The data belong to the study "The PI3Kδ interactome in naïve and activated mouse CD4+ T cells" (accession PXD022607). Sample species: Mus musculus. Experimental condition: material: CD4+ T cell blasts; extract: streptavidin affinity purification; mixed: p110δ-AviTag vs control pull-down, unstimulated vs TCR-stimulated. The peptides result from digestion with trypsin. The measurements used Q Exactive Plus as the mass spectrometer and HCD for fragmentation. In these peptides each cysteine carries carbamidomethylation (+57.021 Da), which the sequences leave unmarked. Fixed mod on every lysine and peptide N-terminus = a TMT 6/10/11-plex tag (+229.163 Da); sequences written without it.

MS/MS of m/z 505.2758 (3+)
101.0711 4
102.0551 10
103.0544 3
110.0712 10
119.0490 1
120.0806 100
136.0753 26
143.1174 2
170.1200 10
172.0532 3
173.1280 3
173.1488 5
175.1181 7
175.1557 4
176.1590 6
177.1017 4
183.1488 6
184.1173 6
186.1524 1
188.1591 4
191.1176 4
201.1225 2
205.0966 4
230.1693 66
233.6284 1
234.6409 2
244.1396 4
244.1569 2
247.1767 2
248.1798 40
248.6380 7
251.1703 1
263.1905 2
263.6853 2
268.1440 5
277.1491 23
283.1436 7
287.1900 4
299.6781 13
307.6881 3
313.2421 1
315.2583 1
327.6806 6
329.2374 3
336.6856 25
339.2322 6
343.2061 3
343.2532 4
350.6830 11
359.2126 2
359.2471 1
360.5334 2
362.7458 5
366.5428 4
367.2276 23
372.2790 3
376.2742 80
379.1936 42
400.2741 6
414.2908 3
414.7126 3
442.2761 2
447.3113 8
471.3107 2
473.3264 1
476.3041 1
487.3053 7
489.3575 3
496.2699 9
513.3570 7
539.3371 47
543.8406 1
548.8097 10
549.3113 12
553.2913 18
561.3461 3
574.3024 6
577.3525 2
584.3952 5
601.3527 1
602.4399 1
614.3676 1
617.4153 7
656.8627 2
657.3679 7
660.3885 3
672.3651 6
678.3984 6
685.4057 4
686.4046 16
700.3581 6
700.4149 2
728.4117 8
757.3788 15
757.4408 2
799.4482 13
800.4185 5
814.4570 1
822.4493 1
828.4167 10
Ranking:
* HEGFGAFYK (confidence 99%)
Molecular formula: C67[13C]8H106N14[15N]2O17 | Error: -5.0 ppm | Order not fixed by the main ion series: none
Ion assignments:
120.0806 imm(F)
376.2742 y1
230.1693 intact tag
539.3371 y2
379.1936 b5(2+)
136.0753 imm(Y)
367.2276 b1
277.1491 b3(2+)
553.2913 b3
686.4046 y3
757.3788 b5
350.6830 b4(2+)
110.0712 imm(H)
102.0551 imm(E)
828.4167 b6
496.2699 b2
248.6380 b2(2+)
339.2322 a1
672.3651 a4
700.3581 b4
574.3024 y8(2+)
184.1173 b1(2+)
800.4185 a6
268.1440 b3-H2O(2+)
205.0966 internal GF
177.1017 internal GF-CO
414.7126 b6(2+)
757.4408 y4
814.4570 y5
359.2471 y1-NH3